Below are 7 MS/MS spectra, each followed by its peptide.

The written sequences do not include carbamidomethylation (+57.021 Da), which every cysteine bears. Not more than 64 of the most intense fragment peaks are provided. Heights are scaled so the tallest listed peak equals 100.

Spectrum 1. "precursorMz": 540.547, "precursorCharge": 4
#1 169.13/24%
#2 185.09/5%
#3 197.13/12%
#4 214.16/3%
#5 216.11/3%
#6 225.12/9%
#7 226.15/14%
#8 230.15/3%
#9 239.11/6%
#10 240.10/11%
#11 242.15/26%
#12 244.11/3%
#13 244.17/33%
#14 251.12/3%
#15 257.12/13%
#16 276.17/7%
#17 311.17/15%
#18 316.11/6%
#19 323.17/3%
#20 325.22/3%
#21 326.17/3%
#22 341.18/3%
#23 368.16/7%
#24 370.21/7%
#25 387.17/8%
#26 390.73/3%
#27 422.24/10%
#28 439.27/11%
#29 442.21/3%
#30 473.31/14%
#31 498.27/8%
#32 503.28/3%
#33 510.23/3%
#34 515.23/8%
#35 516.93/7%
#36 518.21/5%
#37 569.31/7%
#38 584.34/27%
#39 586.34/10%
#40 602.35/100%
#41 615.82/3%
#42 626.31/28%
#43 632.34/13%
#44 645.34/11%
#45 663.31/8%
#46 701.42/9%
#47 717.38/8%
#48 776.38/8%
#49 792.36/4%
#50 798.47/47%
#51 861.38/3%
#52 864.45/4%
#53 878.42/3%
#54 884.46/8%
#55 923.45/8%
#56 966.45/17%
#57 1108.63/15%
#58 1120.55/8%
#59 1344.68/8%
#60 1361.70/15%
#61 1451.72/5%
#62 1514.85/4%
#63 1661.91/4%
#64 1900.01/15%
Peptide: IQQQFMFKPVNPVETKPK, probability 99%
Mods: none | Observed mass: 2158.159 Da
Peak assignments:
#1 169.13/24% [internal PV-28]
#2 185.09/5% [?]
#3 197.13/12% [internal PV]
#4 214.16/3% [a2]
#5 216.11/3% [?]
#6 225.12/9% [b2-17]
#7 226.15/14% [y2-18]
#8 230.15/3% [internal TK]
#9 239.11/6% [?]
#10 240.10/11% [?]
#11 242.15/26% [b2]
#12 244.11/3% [?]
#13 244.17/33% [y2]
#14 251.12/3% [?]
#15 257.12/13% [internal QQ]
#16 276.17/7% [internal FK]
#17 311.17/15% [internal PVN]
#18 316.11/6% [?]
#19 323.17/3% [?]
#20 325.22/3% [internal KPV]
#21 326.17/3% [internal PVE]
#22 341.18/3% [?]
#23 368.16/7% [?]
#24 370.21/7% [b3]
#25 387.17/8% [?]
#26 390.73/3% [y7-18(2+)]
#27 422.24/10% [?]
#28 439.27/11% [?]
#29 442.21/3% [?]
#30 473.31/14% [y4]
#31 498.27/8% [b4]
#32 503.28/3% [?]
#33 510.23/3% [?]
#34 515.23/8% [?]
#35 516.93/7% [?]
#36 518.21/5% [?]
#37 569.31/7% [?]
#38 584.34/27% [y5-18]
#39 586.34/10% [?]
#40 602.35/100% [y5]
#41 615.82/3% [b10-17(2+)]
#42 626.31/28% [?]
#43 632.34/13% [?]
#44 645.34/11% [b5]
#45 663.31/8% [?]
#46 701.42/9% [y6]
#47 717.38/8% [?]
#48 776.38/8% [b6]
#49 792.36/4% [?]
#50 798.47/47% [y7]
#51 861.38/3% [?]
#52 864.45/4% [?]
#53 878.42/3% [?]
#54 884.46/8% [?]
#55 923.45/8% [b7]
#56 966.45/17% [?]
#57 1108.63/15% [y10]
#58 1120.55/8% [?]
#59 1344.68/8% [b11-17]
#60 1361.70/15% [b11]
#61 1451.72/5% [?]
#62 1514.85/4% [y13]
#63 1661.91/4% [y14]
#64 1900.01/15% [y16-18]

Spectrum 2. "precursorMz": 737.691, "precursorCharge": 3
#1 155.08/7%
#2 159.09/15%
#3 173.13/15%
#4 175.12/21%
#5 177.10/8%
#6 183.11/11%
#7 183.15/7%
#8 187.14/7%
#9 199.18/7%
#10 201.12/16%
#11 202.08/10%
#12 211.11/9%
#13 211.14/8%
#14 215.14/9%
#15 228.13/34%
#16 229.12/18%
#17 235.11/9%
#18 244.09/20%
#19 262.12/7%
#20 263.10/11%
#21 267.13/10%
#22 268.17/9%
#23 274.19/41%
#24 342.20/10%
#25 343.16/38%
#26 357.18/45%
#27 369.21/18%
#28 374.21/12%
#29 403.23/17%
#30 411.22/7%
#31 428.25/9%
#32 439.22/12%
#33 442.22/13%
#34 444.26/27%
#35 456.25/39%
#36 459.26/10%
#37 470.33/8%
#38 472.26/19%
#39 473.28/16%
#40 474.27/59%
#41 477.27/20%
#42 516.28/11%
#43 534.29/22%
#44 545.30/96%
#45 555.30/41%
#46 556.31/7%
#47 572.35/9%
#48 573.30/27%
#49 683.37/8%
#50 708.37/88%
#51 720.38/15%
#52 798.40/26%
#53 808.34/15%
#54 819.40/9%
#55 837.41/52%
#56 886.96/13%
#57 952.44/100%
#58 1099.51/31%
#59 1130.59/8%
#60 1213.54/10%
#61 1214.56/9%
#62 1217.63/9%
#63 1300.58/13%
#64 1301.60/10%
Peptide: LNEVVQDLSNFDEYAAEVR, probability 99%
Mods: none | Protein match: V-type proton ATPase subunit H (NEMVEDRAFT_v1g164874, A7S0D1) | Observed mass: 2210.051 Da
Peak assignments:
#1 155.08/7% [?]
#2 159.09/15% [?]
#3 173.13/15% [internal LS-28]
#4 175.12/21% [y1]
#5 177.10/8% [?]
#6 183.11/11% [internal LS-18]
#7 183.15/7% [?]
#8 187.14/7% [?]
#9 199.18/7% [?]
#10 201.12/16% [internal LS]
#11 202.08/10% [internal SN]
#12 211.11/9% [b2-17]
#13 211.14/8% [?]
#14 215.14/9% [?]
#15 228.13/34% [b2]
#16 229.12/18% [internal EV]
#17 235.11/9% [internal YA]
#18 244.09/20% [internal NE]
#19 262.12/7% [internal NF]
#20 263.10/11% [internal FD]
#21 267.13/10% [?]
#22 268.17/9% [?]
#23 274.19/41% [y2]
#24 342.20/10% [?]
#25 343.16/38% [internal NEV]
#26 357.18/45% [b3]
#27 369.21/18% [?]
#28 374.21/12% [?]
#29 403.23/17% [y3]
#30 411.22/7% [?]
#31 428.25/9% [a4]
#32 439.22/12% [b4-17]
#33 442.22/13% [?]
#34 444.26/27% [?]
#35 456.25/39% [b4]
#36 459.26/10% [?]
#37 470.33/8% [?]
#38 472.26/19% [?]
#39 473.28/16% [?]
#40 474.27/59% [y4]
#41 477.27/20% [?]
#42 516.28/11% [?]
#43 534.29/22% [?]
#44 545.30/96% [y5]
#45 555.30/41% [?]
#46 556.31/7% [?]
#47 572.35/9% [?]
#48 573.30/27% [?]
#49 683.37/8% [b6]
#50 708.37/88% [y6]
#51 720.38/15% [?]
#52 798.40/26% [b7]
#53 808.34/15% [?]
#54 819.40/9% [y7-18]
#55 837.41/52% [y7]
#56 886.96/13% [?]
#57 952.44/100% [y8]
#58 1099.51/31% [y9]
#59 1130.59/8% [?]
#60 1213.54/10% [y10]
#61 1214.56/9% [?]
#62 1217.63/9% [?]
#63 1300.58/13% [y11]
#64 1301.60/10% [?]

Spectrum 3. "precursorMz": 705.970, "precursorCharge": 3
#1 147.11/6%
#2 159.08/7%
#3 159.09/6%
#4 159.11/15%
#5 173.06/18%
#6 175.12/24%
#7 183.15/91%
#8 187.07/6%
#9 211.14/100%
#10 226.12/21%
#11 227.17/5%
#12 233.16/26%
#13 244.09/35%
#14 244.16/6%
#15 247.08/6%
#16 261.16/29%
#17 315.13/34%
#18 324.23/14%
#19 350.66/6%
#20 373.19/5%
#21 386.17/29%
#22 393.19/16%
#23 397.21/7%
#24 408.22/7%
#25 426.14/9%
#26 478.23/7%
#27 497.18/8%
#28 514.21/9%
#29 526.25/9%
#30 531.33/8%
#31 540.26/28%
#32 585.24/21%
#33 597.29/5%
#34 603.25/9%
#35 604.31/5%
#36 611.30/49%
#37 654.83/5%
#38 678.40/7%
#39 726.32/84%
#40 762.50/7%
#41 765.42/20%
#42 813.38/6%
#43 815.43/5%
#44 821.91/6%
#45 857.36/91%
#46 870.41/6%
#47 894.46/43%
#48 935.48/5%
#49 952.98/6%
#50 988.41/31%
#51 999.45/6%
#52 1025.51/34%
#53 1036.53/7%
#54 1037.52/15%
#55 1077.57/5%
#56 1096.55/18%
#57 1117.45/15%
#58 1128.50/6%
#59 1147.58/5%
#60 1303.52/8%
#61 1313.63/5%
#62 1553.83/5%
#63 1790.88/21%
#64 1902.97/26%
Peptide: SVGCGAAPLGEEMMDAFMSR, probability 99%
Mods: only the fixed ones | Protein match: Luciferin 4-monooxygenase (NEMVEDRAFT_v1g180632, A7RPW4) | Observed mass: 2114.888 Da
Peak assignments:
#1 147.11/6% [?]
#2 159.08/7% [?]
#3 159.09/6% [?]
#4 159.11/15% [a2]
#5 173.06/18% [?]
#6 175.12/24% [y1]
#7 183.15/91% [?]
#8 187.07/6% [?]
#9 211.14/100% [?]
#10 226.12/21% [b3-18]
#11 227.17/5% [?]
#12 233.16/26% [?]
#13 244.09/35% [?]
#14 244.16/6% [?]
#15 247.08/6% [?]
#16 261.16/29% [?]
#17 315.13/34% [?]
#18 324.23/14% [?]
#19 350.66/6% [?]
#20 373.19/5% [?]
#21 386.17/29% [?]
#22 393.19/16% [y3]
#23 397.21/7% [internal PLGE]
#24 408.22/7% [?]
#25 426.14/9% [?]
#26 478.23/7% [?]
#27 497.18/8% [?]
#28 514.21/9% [b6-18]
#29 526.25/9% [internal PLGEE]
#30 531.33/8% [?]
#31 540.26/28% [y4]
#32 585.24/21% [b7-18]
#33 597.29/5% [?]
#34 603.25/9% [b7]
#35 604.31/5% [?]
#36 611.30/49% [y5]
#37 654.83/5% [?]
#38 678.40/7% [?]
#39 726.32/84% [y6]
#40 762.50/7% [?]
#41 765.42/20% [?]
#42 813.38/6% [b9]
#43 815.43/5% [?]
#44 821.91/6% [?]
#45 857.36/91% [y7]
#46 870.41/6% [b10]
#47 894.46/43% [?]
#48 935.48/5% [?]
#49 952.98/6% [?]
#50 988.41/31% [y8]
#51 999.45/6% [b11]
#52 1025.51/34% [?]
#53 1036.53/7% [?]
#54 1037.52/15% [?]
#55 1077.57/5% [?]
#56 1096.55/18% [?]
#57 1117.45/15% [y9]
#58 1128.50/6% [b12]
#59 1147.58/5% [?]
#60 1303.52/8% [y11]
#61 1313.63/5% [?]
#62 1553.83/5% [?]
#63 1790.88/21% [?]
#64 1902.97/26% [?]

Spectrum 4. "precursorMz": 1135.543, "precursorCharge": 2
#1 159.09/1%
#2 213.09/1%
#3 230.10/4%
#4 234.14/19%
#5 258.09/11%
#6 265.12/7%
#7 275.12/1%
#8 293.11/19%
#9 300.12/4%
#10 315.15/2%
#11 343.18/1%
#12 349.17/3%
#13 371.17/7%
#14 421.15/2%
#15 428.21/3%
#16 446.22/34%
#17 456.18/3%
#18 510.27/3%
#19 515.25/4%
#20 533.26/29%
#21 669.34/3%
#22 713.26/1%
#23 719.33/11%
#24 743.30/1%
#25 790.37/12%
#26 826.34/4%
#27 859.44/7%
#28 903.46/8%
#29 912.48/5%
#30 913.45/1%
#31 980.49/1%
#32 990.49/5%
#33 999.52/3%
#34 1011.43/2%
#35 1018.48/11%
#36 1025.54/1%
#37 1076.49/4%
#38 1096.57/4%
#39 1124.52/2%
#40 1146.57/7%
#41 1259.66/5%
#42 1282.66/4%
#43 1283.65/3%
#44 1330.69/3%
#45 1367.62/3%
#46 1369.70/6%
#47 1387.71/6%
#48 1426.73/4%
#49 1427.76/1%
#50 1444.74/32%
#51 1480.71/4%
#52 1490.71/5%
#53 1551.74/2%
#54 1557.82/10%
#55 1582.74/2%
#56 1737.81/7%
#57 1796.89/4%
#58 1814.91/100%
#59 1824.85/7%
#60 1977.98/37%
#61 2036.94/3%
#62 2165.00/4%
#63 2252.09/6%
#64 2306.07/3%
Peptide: YEYPCIGGAIKDIAWSPDSK, probability 99%
Mods: only the fixed ones | Protein match: Actin-interacting protein 1 (NEMVEDRAFT_v1g164461, A7RZB4) | Observed mass: 2269.071 Da
Peak assignments:
#1 159.09/1% [immonium W]
#2 213.09/1% [internal PD]
#3 230.10/4% [internal PC-28]
#4 234.14/19% [y2]
#5 258.09/11% [internal PC]
#6 265.12/7% [a2]
#7 275.12/1% [?]
#8 293.11/19% [b2]
#9 300.12/4% [internal SPD]
#10 315.15/2% [?]
#11 343.18/1% [?]
#12 349.17/3% [y3]
#13 371.17/7% [internal PCI]
#14 421.15/2% [internal YPC]
#15 428.21/3% [y4-18]
#16 446.22/34% [y4]
#17 456.18/3% [b3]
#18 510.27/3% [?]
#19 515.25/4% [y5-18]
#20 533.26/29% [y5]
#21 669.34/3% [?]
#22 713.26/1% [b5]
#23 719.33/11% [y6]
#24 743.30/1% [?]
#25 790.37/12% [y7]
#26 826.34/4% [b6]
#27 859.44/7% [y16(2+)]
#28 903.46/8% [y8]
#29 912.48/5% [?]
#30 913.45/1% [?]
#31 980.49/1% [y18-18(2+)]
#32 990.49/5% [?]
#33 999.52/3% [?]
#34 1011.43/2% [b9]
#35 1018.48/11% [y9]
#36 1025.54/1% [?]
#37 1076.49/4% [?]
#38 1096.57/4% [?]
#39 1124.52/2% [b10]
#40 1146.57/7% [y10]
#41 1259.66/5% [y11]
#42 1282.66/4% [?]
#43 1283.65/3% [?]
#44 1330.69/3% [y12]
#45 1367.62/3% [b12]
#46 1369.70/6% [y13-18]
#47 1387.71/6% [y13]
#48 1426.73/4% [y14-18]
#49 1427.76/1% [?]
#50 1444.74/32% [y14]
#51 1480.71/4% [b13]
#52 1490.71/5% [?]
#53 1551.74/2% [b14]
#54 1557.82/10% [y15]
#55 1582.74/2% [?]
#56 1737.81/7% [b15]
#57 1796.89/4% [y17-18]
#58 1814.91/100% [y17]
#59 1824.85/7% [b16]
#60 1977.98/37% [y18]
#61 2036.94/3% [b18]
#62 2165.00/4% [?]
#63 2252.09/6% [?]
#64 2306.07/3% [?]

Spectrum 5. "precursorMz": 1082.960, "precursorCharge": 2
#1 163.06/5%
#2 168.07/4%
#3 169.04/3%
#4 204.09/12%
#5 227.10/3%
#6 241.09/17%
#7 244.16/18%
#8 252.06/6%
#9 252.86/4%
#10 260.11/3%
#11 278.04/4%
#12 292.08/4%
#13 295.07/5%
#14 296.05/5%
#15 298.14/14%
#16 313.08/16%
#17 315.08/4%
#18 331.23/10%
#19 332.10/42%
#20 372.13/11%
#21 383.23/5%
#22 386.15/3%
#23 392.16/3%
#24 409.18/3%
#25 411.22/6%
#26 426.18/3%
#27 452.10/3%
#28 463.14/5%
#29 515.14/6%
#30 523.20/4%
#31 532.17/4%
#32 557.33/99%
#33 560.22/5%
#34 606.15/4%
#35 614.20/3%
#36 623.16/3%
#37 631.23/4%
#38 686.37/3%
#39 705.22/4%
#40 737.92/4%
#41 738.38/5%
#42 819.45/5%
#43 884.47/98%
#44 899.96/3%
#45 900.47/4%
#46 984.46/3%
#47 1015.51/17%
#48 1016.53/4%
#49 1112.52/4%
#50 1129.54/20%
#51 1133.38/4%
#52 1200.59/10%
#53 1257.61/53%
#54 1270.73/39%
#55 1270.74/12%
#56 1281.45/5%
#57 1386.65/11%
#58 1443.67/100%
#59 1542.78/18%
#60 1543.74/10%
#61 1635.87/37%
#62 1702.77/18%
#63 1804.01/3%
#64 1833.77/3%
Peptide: NGCMCVGEGANMPTEPEAIK, probability 99%
Mods: only the fixed ones | Observed mass: 2163.905 Da
Peak assignments:
#1 163.06/5% [?]
#2 168.07/4% [?]
#3 169.04/3% [?]
#4 204.09/12% [?]
#5 227.10/3% [internal EP]
#6 241.09/17% [?]
#7 244.16/18% [?]
#8 252.06/6% [?]
#9 252.86/4% [?]
#10 260.11/3% [internal CV]
#11 278.04/4% [?]
#12 292.08/4% [internal CM]
#13 295.07/5% [?]
#14 296.05/5% [?]
#15 298.14/14% [internal PEA]
#16 313.08/16% [?]
#17 315.08/4% [b3-17]
#18 331.23/10% [y3]
#19 332.10/42% [b3]
#20 372.13/11% [?]
#21 383.23/5% [?]
#22 386.15/3% [?]
#23 392.16/3% [?]
#24 409.18/3% [?]
#25 411.22/6% [internal PEAI]
#26 426.18/3% [?]
#27 452.10/3% [internal CMC]
#28 463.14/5% [b4]
#29 515.14/6% [?]
#30 523.20/4% [?]
#31 532.17/4% [?]
#32 557.33/99% [y5]
#33 560.22/5% [?]
#34 606.15/4% [b5-17]
#35 614.20/3% [?]
#36 623.16/3% [?]
#37 631.23/4% [?]
#38 686.37/3% [y6]
#39 705.22/4% [b6-17]
#40 737.92/4% [?]
#41 738.38/5% [?]
#42 819.45/5% [?]
#43 884.47/98% [y8]
#44 899.96/3% [?]
#45 900.47/4% [?]
#46 984.46/3% [?]
#47 1015.51/17% [y9]
#48 1016.53/4% [?]
#49 1112.52/4% [y10-17]
#50 1129.54/20% [?]
#51 1133.38/4% [b11-17]
#52 1200.59/10% [y11]
#53 1257.61/53% [y12]
#54 1270.73/39% [?]
#55 1270.74/12% [?]
#56 1281.45/5% [b12]
#57 1386.65/11% [y13]
#58 1443.67/100% [y14]
#59 1542.78/18% [?]
#60 1543.74/10% [?]
#61 1635.87/37% [?]
#62 1702.77/18% [y16]
#63 1804.01/3% [?]
#64 1833.77/3% [?]

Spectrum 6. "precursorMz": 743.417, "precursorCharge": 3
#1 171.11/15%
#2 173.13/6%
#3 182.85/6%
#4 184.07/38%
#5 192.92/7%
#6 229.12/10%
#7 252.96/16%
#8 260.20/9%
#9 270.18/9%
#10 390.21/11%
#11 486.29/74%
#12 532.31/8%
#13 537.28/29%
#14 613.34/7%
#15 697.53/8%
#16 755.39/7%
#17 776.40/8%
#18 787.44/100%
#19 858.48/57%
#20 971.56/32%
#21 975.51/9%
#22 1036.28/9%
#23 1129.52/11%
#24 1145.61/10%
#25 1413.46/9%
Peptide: AVVEGAGVTAFAAILAGMLPELK, probability 90%
Mods: none | Protein match: L-serine deaminase (NEMVEDRAFT_v1g84834, A7RKN0) | Observed mass: 2227.229 Da
Peak assignments:
#1 171.11/15% [b2]
#2 173.13/6% [?]
#3 182.85/6% [?]
#4 184.07/38% [?]
#5 192.92/7% [?]
#6 229.12/10% [internal VE]
#7 252.96/16% [?]
#8 260.20/9% [y2]
#9 270.18/9% [b3]
#10 390.21/11% [?]
#11 486.29/74% [y4]
#12 532.31/8% [?]
#13 537.28/29% [?]
#14 613.34/7% [?]
#15 697.53/8% [?]
#16 755.39/7% [?]
#17 776.40/8% [?]
#18 787.44/100% [y7]
#19 858.48/57% [y8]
#20 971.56/32% [y9]
#21 975.51/9% [?]
#22 1036.28/9% [?]
#23 1129.52/11% [?]
#24 1145.61/10% [?]
#25 1413.46/9% [?]

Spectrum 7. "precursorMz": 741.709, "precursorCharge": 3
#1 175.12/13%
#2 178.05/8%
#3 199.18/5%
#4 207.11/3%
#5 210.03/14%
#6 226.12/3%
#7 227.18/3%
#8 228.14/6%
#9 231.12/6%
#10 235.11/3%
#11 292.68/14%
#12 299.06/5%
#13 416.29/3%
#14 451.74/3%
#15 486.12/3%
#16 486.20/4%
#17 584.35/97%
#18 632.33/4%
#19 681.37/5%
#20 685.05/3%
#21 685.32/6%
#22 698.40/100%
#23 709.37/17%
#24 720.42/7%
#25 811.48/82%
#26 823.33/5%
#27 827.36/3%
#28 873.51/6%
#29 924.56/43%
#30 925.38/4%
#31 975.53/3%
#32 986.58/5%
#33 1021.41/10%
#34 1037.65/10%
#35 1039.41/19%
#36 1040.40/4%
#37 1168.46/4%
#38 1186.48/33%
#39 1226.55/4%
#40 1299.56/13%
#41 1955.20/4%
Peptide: MGVGDEYASEFLLINPQALR, probability 90%
Mods: none | Protein match: Protein DD3-3 (NEMVEDRAFT_v1g190366, A7SJ97) | Observed mass: 2222.105 Da
Peak assignments:
#1 175.12/13% [y1]
#2 178.05/8% [?]
#3 199.18/5% [internal LL-28]
#4 207.11/3% [internal YA-28]
#5 210.03/14% [?]
#6 226.12/3% [internal PQ]
#7 227.18/3% [internal LL]
#8 228.14/6% [internal IN]
#9 231.12/6% [?]
#10 235.11/3% [internal YA]
#11 292.68/14% [y5(2+)]
#12 299.06/5% [?]
#13 416.29/3% [?]
#14 451.74/3% [?]
#15 486.12/3% [?]
#16 486.20/4% [?]
#17 584.35/97% [y5]
#18 632.33/4% [?]
#19 681.37/5% [y6-17]
#20 685.05/3% [?]
#21 685.32/6% [?]
#22 698.40/100% [y6]
#23 709.37/17% [?]
#24 720.42/7% [?]
#25 811.48/82% [y7]
#26 823.33/5% [b8]
#27 827.36/3% [?]
#28 873.51/6% [?]
#29 924.56/43% [y8]
#30 925.38/4% [?]
#31 975.53/3% [?]
#32 986.58/5% [?]
#33 1021.41/10% [?]
#34 1037.65/10% [y9]
#35 1039.41/19% [b10]
#36 1040.40/4% [?]
#37 1168.46/4% [b11-18]
#38 1186.48/33% [b11]
#39 1226.55/4% [?]
#40 1299.56/13% [b12]
#41 1955.20/4% [?]

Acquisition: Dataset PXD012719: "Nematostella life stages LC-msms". Sample species: Nematostella vectensis. Digestion was done with trypsin. The mass spectrometer used for acquisition was Q Exactive. Fragment m/z values are singly charged equivalents where a charge could be assigned, and as recorded otherwise.